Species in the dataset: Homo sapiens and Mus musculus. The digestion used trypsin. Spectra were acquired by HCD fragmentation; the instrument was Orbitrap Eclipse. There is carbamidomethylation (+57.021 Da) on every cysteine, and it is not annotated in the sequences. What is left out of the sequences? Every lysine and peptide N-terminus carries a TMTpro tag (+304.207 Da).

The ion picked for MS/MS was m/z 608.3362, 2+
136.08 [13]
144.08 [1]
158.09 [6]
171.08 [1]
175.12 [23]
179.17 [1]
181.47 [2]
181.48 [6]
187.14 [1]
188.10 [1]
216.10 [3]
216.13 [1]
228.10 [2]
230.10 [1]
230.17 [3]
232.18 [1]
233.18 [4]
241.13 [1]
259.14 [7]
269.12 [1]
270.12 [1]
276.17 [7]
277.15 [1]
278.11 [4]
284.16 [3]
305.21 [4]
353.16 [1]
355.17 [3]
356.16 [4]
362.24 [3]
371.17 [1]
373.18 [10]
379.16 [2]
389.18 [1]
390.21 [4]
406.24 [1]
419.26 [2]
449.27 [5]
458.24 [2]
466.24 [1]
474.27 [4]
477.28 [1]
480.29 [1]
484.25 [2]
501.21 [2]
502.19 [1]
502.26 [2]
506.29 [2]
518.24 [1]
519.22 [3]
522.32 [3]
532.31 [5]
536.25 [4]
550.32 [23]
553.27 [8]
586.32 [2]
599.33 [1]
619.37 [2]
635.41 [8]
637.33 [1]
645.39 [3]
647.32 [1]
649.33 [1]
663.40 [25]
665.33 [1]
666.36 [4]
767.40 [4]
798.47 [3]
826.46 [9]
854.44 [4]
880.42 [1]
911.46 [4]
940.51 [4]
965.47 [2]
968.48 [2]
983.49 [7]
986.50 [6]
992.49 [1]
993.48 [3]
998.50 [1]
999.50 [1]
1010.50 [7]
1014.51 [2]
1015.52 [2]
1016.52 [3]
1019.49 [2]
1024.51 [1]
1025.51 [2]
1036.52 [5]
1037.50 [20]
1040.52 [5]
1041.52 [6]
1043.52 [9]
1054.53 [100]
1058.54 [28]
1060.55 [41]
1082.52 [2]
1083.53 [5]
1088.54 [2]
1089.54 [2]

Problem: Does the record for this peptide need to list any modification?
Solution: Modifications to report: none.

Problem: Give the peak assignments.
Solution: 663.40 b4, 175.12 y1, 550.32 b3, 136.08 Y immonium, 373.18 y3-NH3, 826.46 b5, 553.27 y4, 635.41 a4, 276.17 y2, 259.14 y2-NH3, 158.09 y1-NH3, 532.31 b3-H2O, 449.27 b2, 940.51 b6, 854.44 y7, 390.21 y3, 536.25 y4-NH3, 666.36 y5, 767.40 y6, 305.21 tag ion, 362.24 b1, 798.47 a5, 645.39 b4-H2O, 522.32 a3, 379.16 internal YNT, 599.33 prec-H2O(2+), 649.33 y5-NH3

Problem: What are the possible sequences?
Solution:
1) GSTIYNTR: confident, 99%

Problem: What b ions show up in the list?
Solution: b1, b2, b3, b4, b5 and b6.

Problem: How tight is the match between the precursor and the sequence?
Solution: Calculated m/z 608.3363 implies an error of -0.1 ppm.

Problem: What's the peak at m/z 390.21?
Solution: The m/z 390.21 peak is y3, meaning the last 3 residues (NTR), charge 1+.

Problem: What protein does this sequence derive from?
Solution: Elongation factor G, mitochondrial (Gfm1, Q8K0D5, Mus musculus), residues 381 to 388.